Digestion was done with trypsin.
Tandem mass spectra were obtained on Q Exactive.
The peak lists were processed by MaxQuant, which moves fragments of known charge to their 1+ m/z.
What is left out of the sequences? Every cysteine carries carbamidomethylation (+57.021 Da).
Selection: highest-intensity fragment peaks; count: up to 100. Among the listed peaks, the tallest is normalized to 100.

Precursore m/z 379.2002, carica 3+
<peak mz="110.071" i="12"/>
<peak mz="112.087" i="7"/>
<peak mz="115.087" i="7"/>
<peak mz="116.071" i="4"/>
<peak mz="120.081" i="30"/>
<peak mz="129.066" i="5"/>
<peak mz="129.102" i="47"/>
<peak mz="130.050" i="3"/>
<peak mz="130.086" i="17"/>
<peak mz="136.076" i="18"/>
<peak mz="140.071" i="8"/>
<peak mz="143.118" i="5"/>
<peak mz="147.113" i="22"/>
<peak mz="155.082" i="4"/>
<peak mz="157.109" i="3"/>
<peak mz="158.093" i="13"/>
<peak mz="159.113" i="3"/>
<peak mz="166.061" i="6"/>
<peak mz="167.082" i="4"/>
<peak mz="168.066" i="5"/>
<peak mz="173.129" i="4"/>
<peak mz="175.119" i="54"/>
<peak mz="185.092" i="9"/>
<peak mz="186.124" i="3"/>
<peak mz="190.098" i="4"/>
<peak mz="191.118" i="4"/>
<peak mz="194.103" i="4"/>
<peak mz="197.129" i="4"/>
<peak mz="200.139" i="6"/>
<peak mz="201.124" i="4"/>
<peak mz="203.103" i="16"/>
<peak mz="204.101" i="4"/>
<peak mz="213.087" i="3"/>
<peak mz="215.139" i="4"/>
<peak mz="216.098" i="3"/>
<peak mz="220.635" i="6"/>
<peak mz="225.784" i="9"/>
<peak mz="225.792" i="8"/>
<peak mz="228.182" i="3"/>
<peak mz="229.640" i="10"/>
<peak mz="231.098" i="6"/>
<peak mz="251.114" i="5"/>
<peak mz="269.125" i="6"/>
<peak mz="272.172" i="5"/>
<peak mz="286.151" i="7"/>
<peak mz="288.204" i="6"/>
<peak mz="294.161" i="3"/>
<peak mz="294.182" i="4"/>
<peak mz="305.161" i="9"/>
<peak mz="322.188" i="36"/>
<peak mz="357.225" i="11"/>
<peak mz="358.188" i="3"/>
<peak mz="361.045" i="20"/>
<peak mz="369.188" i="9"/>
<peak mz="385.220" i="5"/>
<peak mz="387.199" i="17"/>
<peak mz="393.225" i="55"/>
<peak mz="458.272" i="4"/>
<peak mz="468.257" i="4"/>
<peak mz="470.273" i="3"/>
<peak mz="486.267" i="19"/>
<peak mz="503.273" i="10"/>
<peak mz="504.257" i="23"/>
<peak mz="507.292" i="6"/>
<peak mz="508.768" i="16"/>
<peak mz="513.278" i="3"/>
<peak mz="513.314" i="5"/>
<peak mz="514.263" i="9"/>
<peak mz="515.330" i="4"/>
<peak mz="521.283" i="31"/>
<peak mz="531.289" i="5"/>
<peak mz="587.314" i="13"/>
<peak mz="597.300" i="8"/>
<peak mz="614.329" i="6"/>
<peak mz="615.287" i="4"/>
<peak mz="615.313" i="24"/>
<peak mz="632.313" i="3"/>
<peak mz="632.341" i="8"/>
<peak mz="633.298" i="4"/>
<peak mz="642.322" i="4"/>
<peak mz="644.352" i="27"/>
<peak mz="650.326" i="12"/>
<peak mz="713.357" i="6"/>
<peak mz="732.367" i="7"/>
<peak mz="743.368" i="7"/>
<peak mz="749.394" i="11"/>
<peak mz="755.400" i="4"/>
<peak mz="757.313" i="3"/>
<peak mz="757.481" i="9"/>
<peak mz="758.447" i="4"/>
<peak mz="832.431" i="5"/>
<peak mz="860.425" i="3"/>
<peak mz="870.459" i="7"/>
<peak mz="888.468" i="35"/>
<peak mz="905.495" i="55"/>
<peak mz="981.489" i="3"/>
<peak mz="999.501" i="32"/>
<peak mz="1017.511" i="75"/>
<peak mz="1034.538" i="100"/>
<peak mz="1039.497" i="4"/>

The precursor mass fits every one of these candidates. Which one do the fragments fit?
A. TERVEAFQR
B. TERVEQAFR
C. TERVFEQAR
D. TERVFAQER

It is B, TERVEQAFR. Matched b and y ions per candidate: 11 for A, 14 for B, 9 for C and 10 for D.

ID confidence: 0.99
Fragment assignments: imm. R-NH3 = 112.087; imm. F = 120.081; y1-H2O = 157.109; y1-NH3 = 158.093; y1 = 175.119; b3++ = 194.103; a2 = 203.103; b2-H2O = 213.087; b2 = 231.098; internal-ER = 286.151; y2-NH3 = 305.161; y2 = 322.188; b3-H2O = 369.188; internal-ERV = 385.220; b3 = 387.199; y3 = 393.225; a4 = 458.272; b4-H2O = 468.257; b4 = 486.267; y4-H2O = 503.273; y4-NH3 = 504.257; y8-H2O++ = 508.768; internal-RVEQ = 513.278; internal-ERVE = 514.263; y4 = 521.283; a5 = 587.314; b5-H2O = 597.300; b5 = 615.313; y5-H2O = 632.313; y5-NH3 = 633.298; y5 = 650.326; y6-NH3 = 732.367; b6 = 743.368; y6 = 749.394; y7-NH3 = 888.468; y7 = 905.495; y8-NH3 = 1017.511; y8 = 1034.538